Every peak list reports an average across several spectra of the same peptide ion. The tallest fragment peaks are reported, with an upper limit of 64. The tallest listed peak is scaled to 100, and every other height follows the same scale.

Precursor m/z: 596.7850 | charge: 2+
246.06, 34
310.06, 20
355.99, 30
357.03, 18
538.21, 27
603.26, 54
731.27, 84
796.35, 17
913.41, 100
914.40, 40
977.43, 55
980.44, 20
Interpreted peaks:
246.06: y2 +AR
603.26: y5 +DEL
731.27: y6 +Q
977.43: y8 +M(+15.99)V
Peptide candidates:
* SQM(+15.99)VQDELAR (prob. 0.90)
Modifications: oxidation on M3
Elemental formula: C47H81N15O19S
Intensity explained: 45%
Bond coverage: 4 of 9
Residues whose order the peaks leave open: S1-Q2, M3-V4, D6-L8, A9-R10

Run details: The sample was prepared from Zea mays. The spectra were recorded with HCD fragmentation. Low-resolution MS/MS; allow 0.5 m/z on fragment masses.